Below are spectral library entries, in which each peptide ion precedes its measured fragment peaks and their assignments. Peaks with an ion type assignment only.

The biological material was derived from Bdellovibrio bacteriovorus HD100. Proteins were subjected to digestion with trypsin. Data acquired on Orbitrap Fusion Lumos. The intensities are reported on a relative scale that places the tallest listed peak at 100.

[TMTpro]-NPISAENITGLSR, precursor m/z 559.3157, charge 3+
159.076 3 int. SA
175.119 4 y(1)
245.124 2 y(2)-NH3
305.215 2 intact tag
391.263 3 a(1)
419.258 100 b(1)
432.256 11 y(4)
516.315 5 b(2)
533.304 28 y(5)
601.400 4 a(3)
629.395 12 b(3)
646.388 9 y(6)
688.432 9 a(4)
698.417 6 b(4)-H2O
716.426 7 b(4)
760.431 15 y(7)
787.461 3 b(5)
872.448 2 y(8)-NH3
889.473 7 y(8)
916.507 3 b(6)
960.508 6 y(9)
1029.530 3 y(10)-H2O
1047.542 29 y(10)
Confidence: very strong, 99%

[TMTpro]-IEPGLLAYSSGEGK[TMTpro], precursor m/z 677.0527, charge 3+
136.076 18 Y immonium
235.107 3 int. AY
268.165 3 int. PGL
305.215 6 intact tag
418.298 14 b(1)
451.320 17 y(1)
508.342 50 y(2)
547.342 30 b(2)
619.372 3 y(3)-H2O
637.384 13 y(3)
694.404 28 y(4)
701.415 60 b(4)
781.437 19 y(5)
786.509 10 a(5)
796.486 3 b(5)-H2O
814.499 100 b(5)
850.461 4 y(6)-H2O
868.471 19 y(6)
927.583 20 b(6)
998.621 26 b(7)
1013.525 3 y(7)-H2O
1031.535 8 y(7)
Confidence: very strong, 99%

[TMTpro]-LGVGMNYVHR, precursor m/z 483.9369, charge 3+
136.075 17 Y immonium
175.118 37 y(1)
295.151 11 y(2)-NH3
305.214 15 intact tag
312.177 25 y(2)
390.303 12 a(1)
394.220 5 y(3)-NH3
411.245 29 y(3)
418.298 42 b(1)
475.320 100 b(2)
546.395 9 a(3)
574.308 29 y(4)
574.388 26 b(3)
631.410 83 b(4)
671.324 16 y(5)-NH3
688.351 53 y(5)
762.450 10 b(5)
819.391 7 y(6)
859.387 9 y(7)-NH3
876.404 17 y(7)
Confidence: very strong, 99%